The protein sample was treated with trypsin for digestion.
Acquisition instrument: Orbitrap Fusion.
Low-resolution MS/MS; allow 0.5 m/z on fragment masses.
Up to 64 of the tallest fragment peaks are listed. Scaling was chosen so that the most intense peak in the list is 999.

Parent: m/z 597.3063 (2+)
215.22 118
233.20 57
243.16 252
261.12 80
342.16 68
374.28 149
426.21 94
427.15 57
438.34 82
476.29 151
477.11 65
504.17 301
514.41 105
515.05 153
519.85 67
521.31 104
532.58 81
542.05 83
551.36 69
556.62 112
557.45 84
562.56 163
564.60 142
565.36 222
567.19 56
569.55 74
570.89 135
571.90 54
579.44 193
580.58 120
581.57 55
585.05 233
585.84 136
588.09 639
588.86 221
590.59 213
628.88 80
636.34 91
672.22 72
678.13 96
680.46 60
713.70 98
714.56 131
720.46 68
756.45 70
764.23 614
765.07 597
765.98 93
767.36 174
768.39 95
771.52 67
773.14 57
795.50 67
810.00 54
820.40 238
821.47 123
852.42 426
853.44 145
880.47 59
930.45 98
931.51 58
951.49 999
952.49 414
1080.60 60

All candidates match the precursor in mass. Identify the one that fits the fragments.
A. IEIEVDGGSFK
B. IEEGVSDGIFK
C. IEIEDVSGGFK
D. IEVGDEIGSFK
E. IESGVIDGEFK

The answer is IEVGDEIGSFK, option D.

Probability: 99%
Fragment matches: 438.34: y4 | 551.36: y5 | 680.46: y6 | 852.42: y8 | 951.49: y9 | 476.29: y9²⁺ | 1080.60: y10 | 243.16: b2 | 342.16: b3 | 514.41: b5 | 756.45: b7 | 215.22: a2 | 588.09: precursor-H2O²⁺ | 853.44: y8 iso1 | 952.49: y9 iso1